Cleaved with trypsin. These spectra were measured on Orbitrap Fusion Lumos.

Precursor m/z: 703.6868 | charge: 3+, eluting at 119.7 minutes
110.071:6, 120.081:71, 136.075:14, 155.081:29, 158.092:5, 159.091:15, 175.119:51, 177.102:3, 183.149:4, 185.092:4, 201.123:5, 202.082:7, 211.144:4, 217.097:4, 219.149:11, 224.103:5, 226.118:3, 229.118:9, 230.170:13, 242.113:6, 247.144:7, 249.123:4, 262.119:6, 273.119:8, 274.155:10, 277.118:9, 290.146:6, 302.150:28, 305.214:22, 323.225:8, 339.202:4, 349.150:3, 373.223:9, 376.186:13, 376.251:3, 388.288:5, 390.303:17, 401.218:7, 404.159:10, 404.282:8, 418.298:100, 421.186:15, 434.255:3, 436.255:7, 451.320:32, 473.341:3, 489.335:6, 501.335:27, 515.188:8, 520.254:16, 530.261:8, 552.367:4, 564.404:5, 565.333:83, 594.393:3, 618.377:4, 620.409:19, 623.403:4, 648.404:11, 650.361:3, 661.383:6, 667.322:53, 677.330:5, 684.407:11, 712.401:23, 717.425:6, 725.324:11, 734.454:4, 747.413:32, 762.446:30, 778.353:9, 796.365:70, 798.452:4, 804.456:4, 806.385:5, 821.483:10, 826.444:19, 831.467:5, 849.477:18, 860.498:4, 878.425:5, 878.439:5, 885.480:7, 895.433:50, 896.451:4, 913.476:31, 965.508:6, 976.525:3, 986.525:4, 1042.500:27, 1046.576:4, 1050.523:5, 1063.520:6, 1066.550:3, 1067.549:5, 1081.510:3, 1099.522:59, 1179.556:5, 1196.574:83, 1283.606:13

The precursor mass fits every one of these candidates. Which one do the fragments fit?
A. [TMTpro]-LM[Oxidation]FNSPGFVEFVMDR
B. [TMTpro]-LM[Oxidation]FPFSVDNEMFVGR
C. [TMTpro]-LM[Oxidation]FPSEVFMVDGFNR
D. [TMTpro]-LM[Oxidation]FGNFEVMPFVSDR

Answer A: [TMTpro]-LM[Oxidation]FNSPGFVEFVMDR. Tally of matched b and y ions: 17 for A, 4 for B, 4 for C and 5 for D.

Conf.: firm, 99%
What each peak is:
120.081 → immonium F
155.081 → int PG
158.092 → y1-NH3
175.119 → y1
185.092 → int SP
201.123 → int VE-CO
202.082 → int NS
219.149 → int FV-CO
224.103 → int SPG-H2O
229.118 → int VE
242.113 → int SPG
247.144 → int FV
249.123 → int EF-CO
262.119 → int FN
273.119 → y2-NH3
277.118 → int EF
290.146 → y2
302.150 → int PGF
305.214 → whole tag
349.150 → int FNS
376.186 → int FVE
390.303 → a1
401.218 → int PGFV
404.159 → y3-NH3
418.298 → b1
421.186 → y3
501.335 → b2-CH4SO
520.254 → y4
530.261 → int PGFVE
565.333 → b2
648.404 → b3-CH4SO
667.322 → y5
677.330 → int PGFVEF
684.407 → a3
712.401 → b3
762.446 → b4-CH4SO
778.353 → y6-H2O
796.365 → y6
798.452 → a4
826.444 → b4
849.477 → b5-CH4SO
885.480 → a5
895.433 → y7
896.451 → b5-NH3
913.476 → b5
1042.500 → y8
1050.523 → b7-NH3
1067.549 → b7
1081.510 → y9-H2O
1099.522 → y9
1179.556 → y10-NH3
1196.574 → y10
1283.606 → y11